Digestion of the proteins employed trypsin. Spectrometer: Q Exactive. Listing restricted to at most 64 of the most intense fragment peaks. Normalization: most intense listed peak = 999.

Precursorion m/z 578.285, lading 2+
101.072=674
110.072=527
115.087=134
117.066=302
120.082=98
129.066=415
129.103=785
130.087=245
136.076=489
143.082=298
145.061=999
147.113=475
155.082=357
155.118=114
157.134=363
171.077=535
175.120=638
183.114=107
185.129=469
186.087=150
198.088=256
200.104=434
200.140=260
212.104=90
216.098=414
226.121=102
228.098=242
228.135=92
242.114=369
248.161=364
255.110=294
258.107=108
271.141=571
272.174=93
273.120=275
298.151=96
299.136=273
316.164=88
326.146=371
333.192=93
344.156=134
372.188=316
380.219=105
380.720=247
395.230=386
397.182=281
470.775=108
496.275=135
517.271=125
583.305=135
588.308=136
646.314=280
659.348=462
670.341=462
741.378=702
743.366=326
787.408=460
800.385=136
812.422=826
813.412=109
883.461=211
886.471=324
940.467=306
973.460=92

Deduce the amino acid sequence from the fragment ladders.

The neutral mass is 1154.555 Da for the 2+ precursor at m/z 578.285.

Beginning at water plus a proton (19.018), read the y ions from the C-terminus:
y1 147.113: +128.095 = K
y2 248.161: +101.048 = T
y3 395.230: +147.069 = F
y4 496.275: +101.045 = T
y5 583.305: +87.030 = S
y6 670.341: +87.036 = S
y7 741.378: +71.037 = A
y8 812.422: +71.044 = A
y9 883.461: +71.039 = A
y10 940.467: +57.006 = G
Last y ion to MH+: 215.10 = tentatively N + T, or Q + S, order unknown

Stepping through the b ions from the N-terminus, beginning from a proton (1.007):
b2 145.061: +144.054 = tentatively G + S, order unknown
b3 216.098: +71.037 = A
b4 273.120: +57.022 = G
b5 344.156: +71.036 = A

These singly charged ions give only part of the sequence: <144.054>AGAAASSTFTK.

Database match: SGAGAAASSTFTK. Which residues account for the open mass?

Gap 144.054 -> SG (144.053)
The whole peptide comes to 1154.557 Da, against 1154.555 measured.

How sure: very high, 99%
Peak labels:
ion	m/z
y1	147.11
y2	248.16
y3	395.23
y4	496.28
y5	583.31
y6	670.34
y7	741.38
y8	812.42
y9	883.46
y10	940.47
b2	145.06
b3	216.10
b4	273.12
b5	344.16
y1-H2O	129.10
y1-NH3	130.09
b3-H2O	198.09
b4-H2O	255.11
b5-H2O	326.15
b6-H2O	397.18
a2	117.07
a5	316.16
internal GAG	186.09
internal AGA	200.10
internal AGAA	271.14
immonium F	120.08